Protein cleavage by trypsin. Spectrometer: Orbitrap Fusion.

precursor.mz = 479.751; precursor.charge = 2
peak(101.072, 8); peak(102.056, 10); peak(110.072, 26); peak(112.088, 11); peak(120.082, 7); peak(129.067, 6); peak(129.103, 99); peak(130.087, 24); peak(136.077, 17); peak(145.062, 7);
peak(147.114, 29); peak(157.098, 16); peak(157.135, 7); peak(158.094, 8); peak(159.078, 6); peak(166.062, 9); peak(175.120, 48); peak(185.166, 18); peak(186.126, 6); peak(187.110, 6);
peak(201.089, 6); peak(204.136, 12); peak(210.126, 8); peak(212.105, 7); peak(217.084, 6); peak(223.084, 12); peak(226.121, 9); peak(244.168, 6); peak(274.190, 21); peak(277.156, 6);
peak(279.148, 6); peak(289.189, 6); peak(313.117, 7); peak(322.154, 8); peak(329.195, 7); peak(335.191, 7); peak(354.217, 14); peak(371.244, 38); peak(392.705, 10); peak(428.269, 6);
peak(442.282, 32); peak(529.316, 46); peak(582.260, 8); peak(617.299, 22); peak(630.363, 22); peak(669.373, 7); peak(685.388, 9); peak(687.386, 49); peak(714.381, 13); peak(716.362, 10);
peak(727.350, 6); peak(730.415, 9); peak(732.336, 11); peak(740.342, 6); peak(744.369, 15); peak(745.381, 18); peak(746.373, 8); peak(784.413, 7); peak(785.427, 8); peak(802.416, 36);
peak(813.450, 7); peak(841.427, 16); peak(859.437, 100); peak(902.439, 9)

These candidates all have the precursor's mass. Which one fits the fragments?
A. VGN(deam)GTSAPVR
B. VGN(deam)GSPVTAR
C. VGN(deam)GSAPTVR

Candidate A: VGN(deam)GTSAPVR.

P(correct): 99%
Assigned peaks: imm. R-NH3 at 112.088 | a2+ at 129.103 | b2+ at 157.098 | y1-NH3+ at 158.094 | int. GT at 159.078 | y1+ at 175.120 | y2+ at 274.190 | y7-H2O++ at 335.191 | y3-NH3+ at 354.217 | y3+ at 371.244 | y8-H2O++ at 392.705 | y4+ at 442.282 | y5+ at 529.316 | y6+ at 630.363 | y7-H2O+ at 669.373 | y7+ at 687.386 | y8+ at 802.416 | y9-H2O+ at 841.427 | y9+ at 859.437